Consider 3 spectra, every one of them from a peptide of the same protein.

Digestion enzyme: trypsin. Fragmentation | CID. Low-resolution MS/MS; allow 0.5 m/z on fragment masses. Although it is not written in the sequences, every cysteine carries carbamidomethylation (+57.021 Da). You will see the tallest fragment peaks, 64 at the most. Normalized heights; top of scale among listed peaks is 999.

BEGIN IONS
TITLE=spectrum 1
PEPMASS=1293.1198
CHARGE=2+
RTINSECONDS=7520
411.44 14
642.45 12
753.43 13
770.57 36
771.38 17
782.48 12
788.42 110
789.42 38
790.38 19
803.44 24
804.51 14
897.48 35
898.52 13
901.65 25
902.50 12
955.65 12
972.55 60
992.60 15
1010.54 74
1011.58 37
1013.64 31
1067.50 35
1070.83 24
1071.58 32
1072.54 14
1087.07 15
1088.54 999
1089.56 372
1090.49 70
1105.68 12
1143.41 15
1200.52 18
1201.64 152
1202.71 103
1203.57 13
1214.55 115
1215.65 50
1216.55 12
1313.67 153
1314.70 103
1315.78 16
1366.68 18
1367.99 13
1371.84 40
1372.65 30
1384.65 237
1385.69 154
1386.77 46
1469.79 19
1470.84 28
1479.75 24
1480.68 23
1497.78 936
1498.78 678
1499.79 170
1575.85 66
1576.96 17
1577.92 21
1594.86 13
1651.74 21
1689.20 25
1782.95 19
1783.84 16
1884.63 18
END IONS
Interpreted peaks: {"1088.54": "y11", "1497.78": "b14", "1498.78": "b14 iso1", "1089.56": "y11 iso1", "1384.65": "b13", "1385.69": "b13 iso1", "1313.67": "b12", "1201.64": "y12", "1214.55": "b11", "1202.71": "y12 iso1", "1314.70": "b12 iso1", "1010.54": "b9", "1575.85": "y16", "1215.65": "b11 iso1", "1371.84": "y14", "1011.58": "b9 iso1", "1067.50": "b10", "897.48": "b8", "1071.58": "y11-NH3", "1372.65": "y14 iso1", "1479.75": "b14-H2O", "803.44": "y8", "1480.68": "b14-H2O iso1", "1651.74": "b16", "1366.68": "b13-H2O", "1072.54": "y11-NH3 iso1", "804.51": "y8 iso1", "1594.86": "b15", "898.52": "b8 iso1"}
Shortlist:
1. VSVHEDDDIGFVALPGMTSSVQPQG (prob. 99%)

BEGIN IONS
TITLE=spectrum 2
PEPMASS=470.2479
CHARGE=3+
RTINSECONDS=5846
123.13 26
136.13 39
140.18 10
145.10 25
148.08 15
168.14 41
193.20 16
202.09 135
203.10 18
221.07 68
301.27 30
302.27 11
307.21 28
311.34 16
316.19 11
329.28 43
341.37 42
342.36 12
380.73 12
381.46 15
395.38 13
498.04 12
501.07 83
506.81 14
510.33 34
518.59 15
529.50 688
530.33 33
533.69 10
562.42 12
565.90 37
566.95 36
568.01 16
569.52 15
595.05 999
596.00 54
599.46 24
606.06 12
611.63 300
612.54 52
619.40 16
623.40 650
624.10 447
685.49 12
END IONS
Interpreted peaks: {"595.05": "y11++", "529.50": "y10++", "623.40": "y12++", "501.07": "y9++", "221.07": "b2"}
Shortlist:
1. YGMGGEAVRDLLK (prob. 95%)

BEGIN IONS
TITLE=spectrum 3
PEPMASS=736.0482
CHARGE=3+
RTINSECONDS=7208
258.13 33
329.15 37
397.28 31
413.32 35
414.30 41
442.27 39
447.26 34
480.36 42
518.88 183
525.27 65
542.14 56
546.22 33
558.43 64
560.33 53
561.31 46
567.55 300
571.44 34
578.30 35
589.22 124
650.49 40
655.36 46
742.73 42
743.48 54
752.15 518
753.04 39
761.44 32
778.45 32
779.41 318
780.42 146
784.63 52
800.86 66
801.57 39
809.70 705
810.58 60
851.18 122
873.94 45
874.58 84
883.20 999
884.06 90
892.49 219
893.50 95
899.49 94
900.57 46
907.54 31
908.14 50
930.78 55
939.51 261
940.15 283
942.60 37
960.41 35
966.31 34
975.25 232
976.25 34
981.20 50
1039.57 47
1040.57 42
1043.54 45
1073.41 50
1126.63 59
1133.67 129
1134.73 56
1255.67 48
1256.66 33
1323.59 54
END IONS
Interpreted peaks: {"883.20": "y17++", "809.70": "y16++", "752.15": "y15++", "567.55": "y11++", "939.51": "y18++", "975.25": "y19++", "518.88": "y10++", "1133.67": "y11", "589.22": "b6", "899.49": "y9", "1134.73": "y11 iso1", "784.63": "y8", "1073.41": "b11", "1039.57": "y20++", "900.57": "y9 iso1", "442.27": "b5", "329.15": "b4", "761.44": "b8"}
Shortlist:
1. AGEALM[Oxidation]DGPTNPHDILAVLGAK (prob. 99%)

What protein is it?
DNA-directed RNA polymerase subunit beta' (rpoC, Q6MJ10, Bdellovibrio bacteriovorus).

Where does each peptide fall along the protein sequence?
YGMGGEAVRDLLK (178-190), AGEALMDGPTNPHDILAVLGAK (1186-1207), VSVHEDDDIGFVALPGMTSSVQPQG (1351-1375).

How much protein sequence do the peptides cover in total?
Sequence coverage: 60/1375 residues, 4%.